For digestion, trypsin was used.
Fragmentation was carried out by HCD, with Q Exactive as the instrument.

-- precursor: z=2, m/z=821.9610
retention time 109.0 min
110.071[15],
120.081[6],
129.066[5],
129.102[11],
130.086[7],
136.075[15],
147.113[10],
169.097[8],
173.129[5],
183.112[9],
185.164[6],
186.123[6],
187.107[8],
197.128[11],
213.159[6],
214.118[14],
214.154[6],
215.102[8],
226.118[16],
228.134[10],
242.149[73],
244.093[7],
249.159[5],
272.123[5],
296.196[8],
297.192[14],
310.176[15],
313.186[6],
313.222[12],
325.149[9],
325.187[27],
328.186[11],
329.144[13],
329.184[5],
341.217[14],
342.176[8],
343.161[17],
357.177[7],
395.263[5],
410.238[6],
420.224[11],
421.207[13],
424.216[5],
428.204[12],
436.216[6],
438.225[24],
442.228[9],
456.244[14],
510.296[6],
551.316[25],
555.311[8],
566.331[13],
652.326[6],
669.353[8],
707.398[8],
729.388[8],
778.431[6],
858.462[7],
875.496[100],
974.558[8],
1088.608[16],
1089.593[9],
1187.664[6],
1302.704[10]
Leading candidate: GAIVDVNVPAGVIQYK (99%)
Precursor mass error: -0.9 ppm
Explained intensity: 73%
Backbone bonds with an ion: 11 of 15
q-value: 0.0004
Neutral mass: 1641.907 Da
Order not fixed by the main ion series: G1-A2, P9-A10, G11-V12, I13-Q14
Fragment matches:
y8+	875.50
b3+	242.15
int VPAG	325.19
y4+	551.32
int PAG	226.12
y10+	1088.61
y2+	310.18
immonium Y	136.08
b5+	456.24
int VN	214.12
b4+	341.22
y3-NH3+	421.21
int DVN	329.14
int PAGVIQ	566.33
a4+	313.22
int VP	197.13
int IVD	328.19
y1-H2O+	129.10
y3-H2O+	420.22
y12+	1302.70
int AGV	228.13
y1+	147.11
y9+	974.56
int VD	215.10
int PA	169.10
int VD-CO	187.11
y6+	707.40
b6+	555.31
b7+	669.35
y8-NH3+	858.46
y1-NH3+	130.09
int VN-CO	186.12
b7-NH3+	652.33
y11+	1187.66
int IV-CO	185.16
int IV	213.16
int VNVP	410.24
a3+	214.15
int VNV	313.19
b2+	129.07